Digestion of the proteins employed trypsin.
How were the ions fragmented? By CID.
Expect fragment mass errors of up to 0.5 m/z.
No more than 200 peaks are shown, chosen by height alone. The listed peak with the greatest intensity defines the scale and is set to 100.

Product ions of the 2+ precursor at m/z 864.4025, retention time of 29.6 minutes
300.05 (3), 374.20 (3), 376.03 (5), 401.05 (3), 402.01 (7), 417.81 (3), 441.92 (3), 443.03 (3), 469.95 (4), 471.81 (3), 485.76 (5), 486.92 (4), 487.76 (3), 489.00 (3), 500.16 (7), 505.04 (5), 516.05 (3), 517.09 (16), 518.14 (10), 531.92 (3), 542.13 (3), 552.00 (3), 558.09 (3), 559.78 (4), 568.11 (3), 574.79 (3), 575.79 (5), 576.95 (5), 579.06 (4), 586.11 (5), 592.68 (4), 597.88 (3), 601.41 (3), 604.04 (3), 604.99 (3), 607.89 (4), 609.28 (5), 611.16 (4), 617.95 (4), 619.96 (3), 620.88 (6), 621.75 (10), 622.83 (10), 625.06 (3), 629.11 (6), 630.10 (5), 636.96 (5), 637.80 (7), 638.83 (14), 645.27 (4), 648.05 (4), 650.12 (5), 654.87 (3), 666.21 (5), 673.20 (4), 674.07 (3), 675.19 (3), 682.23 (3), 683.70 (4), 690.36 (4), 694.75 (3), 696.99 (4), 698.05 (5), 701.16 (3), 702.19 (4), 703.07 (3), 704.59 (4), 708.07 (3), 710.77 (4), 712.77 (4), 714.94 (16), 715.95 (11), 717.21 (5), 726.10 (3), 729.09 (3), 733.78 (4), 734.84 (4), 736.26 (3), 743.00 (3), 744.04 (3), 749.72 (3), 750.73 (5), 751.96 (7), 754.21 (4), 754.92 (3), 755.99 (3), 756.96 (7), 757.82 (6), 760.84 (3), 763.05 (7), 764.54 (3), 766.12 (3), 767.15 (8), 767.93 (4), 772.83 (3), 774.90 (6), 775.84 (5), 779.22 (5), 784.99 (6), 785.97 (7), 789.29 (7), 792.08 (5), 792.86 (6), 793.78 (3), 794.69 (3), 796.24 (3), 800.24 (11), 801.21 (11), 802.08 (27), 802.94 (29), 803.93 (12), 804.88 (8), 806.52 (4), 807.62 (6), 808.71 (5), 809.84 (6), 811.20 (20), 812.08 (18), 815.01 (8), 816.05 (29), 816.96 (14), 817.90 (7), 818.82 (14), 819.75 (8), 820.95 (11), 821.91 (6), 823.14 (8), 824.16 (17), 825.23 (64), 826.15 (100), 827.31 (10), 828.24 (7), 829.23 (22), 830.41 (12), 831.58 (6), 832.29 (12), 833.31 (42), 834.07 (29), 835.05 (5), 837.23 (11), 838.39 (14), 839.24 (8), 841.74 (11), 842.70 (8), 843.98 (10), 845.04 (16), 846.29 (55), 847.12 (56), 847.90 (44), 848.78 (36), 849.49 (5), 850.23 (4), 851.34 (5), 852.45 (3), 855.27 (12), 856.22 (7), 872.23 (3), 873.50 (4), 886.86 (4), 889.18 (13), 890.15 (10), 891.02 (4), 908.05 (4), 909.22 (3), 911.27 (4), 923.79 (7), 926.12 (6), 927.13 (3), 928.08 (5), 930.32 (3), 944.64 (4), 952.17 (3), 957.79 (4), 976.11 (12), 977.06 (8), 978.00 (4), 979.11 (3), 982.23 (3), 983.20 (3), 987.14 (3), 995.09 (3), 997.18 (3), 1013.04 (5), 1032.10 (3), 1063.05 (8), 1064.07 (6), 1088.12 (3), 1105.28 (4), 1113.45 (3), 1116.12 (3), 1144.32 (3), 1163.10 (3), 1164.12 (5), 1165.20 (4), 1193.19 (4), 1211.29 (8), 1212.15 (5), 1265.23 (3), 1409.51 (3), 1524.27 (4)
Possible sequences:
#1 AIDYTTSSSSPTPTDGK: weak
Observed mass: 1726.790 Da
Marked peaks:
517.09	y(5)
714.94	y(7) or y(14)²⁺
802.08	y(8)
811.20	a(8)
855.27	precursor-H2O²⁺
889.18	y(9)
926.12	b(9)
927.13	b(9) M+1
976.11	y(10)
977.06	y(10) M+1
1211.29	b(12)
1212.15	b(12) M+1
1409.51	b(14)